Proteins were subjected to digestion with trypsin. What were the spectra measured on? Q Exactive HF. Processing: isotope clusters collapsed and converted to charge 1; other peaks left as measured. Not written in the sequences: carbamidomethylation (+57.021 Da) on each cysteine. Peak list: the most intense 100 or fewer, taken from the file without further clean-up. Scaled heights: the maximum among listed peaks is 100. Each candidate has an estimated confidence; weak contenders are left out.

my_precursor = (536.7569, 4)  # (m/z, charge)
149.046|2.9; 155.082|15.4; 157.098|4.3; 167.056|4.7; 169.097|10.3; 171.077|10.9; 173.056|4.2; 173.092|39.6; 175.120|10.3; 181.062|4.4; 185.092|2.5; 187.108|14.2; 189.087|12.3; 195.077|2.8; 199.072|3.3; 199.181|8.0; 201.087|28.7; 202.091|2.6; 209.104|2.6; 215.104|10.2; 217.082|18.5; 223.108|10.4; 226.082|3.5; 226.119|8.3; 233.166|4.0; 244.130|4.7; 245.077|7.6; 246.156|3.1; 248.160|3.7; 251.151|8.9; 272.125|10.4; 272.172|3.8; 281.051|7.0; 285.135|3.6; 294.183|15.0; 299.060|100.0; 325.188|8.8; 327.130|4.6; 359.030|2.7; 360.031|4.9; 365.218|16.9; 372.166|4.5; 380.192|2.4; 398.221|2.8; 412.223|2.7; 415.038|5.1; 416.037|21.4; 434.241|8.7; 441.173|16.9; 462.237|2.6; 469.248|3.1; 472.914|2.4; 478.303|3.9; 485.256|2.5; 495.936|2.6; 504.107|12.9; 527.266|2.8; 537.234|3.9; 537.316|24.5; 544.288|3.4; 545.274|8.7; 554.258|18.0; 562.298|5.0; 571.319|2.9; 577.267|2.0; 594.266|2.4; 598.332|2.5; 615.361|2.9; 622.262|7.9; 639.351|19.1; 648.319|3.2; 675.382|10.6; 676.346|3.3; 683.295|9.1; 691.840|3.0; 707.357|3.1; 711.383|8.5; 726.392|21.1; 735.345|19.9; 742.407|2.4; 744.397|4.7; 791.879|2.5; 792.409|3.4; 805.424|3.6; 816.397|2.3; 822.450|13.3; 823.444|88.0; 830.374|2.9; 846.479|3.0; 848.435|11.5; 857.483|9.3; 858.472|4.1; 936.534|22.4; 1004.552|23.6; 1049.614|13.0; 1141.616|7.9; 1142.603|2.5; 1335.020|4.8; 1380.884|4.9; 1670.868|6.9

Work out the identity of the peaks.
a2: 173.092
b2: 201.087
y8: 1004.552
y6-H2O: 726.392
y3: 365.218
y2: 294.183
y7: 857.483
y9: 1141.616
y9-H2O²⁺: 562.298
y6: 744.397
y4: 478.303
y9²⁺: 571.319
y5: 615.361
b2 M+1: 202.091
y5-NH3: 598.332

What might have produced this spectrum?
AETDENNGTAHFLEHLAFK [confident, 99%]

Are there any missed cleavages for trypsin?
No missed cleavages.